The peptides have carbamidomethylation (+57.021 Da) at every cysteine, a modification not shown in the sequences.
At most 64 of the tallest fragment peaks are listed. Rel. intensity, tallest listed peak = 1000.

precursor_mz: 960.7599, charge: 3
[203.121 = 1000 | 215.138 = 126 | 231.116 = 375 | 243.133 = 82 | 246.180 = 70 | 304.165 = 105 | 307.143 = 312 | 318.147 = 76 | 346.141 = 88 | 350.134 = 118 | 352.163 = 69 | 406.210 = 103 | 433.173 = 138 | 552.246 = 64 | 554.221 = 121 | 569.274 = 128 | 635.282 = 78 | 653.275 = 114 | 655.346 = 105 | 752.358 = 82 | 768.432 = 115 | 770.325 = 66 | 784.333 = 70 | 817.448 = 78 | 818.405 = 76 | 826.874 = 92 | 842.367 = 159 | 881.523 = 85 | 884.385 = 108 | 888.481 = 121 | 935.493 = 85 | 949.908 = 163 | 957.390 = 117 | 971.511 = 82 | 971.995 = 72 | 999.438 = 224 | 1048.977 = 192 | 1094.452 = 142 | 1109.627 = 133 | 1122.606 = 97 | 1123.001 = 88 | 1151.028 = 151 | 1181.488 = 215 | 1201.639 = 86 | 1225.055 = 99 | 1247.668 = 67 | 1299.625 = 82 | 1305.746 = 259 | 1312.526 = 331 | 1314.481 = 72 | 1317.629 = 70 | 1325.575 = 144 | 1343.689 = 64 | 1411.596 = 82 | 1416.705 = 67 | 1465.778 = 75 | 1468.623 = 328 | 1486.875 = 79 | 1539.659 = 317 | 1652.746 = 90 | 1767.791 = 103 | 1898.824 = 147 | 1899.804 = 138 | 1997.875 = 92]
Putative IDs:
#1 MVSDFGFVVMDIAGVMSHDSGEYVCK, almost certain, 99%
Modifications: only the fixed ones; Theoretical neutral mass: 2879.2638 Da; Precursor error: -2.1 ppm; Explained intensity: 67%; Backbone bonds with an ion: 20 of 25; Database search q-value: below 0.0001; Measured neutral mass: 2879.258 Da
Interpreted peaks:
a2 203.121
b2 231.116
internal GFV 304.165
y2 307.143
b3 318.147
internal VMD 346.141
internal SDF 350.134
internal FGF 352.163
y3 406.210
b4 433.173
y4-17 552.246
y4 569.274
y14^2+ 770.325
b7 784.333
y15^2+ 826.874
y7 842.367
y16^2+ 884.385
y17^2+ 949.908
y8 957.390
y18^2+ 999.438
y19^2+ 1048.977
y9 1094.452
y21^2+ 1151.028
y10 1181.488
y11 1312.526
y24^2+ 1325.575
y12 1411.596
y13 1468.623
y14 1539.659
y15 1652.746
y16 1767.791
y17 1898.824
y18 1997.875

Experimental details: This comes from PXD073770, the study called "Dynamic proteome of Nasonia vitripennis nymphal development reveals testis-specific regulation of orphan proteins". Derived from Nasonia vitripennis. Peptides were produced with trypsin as the protease. Spectrometer: Q Exactive HF.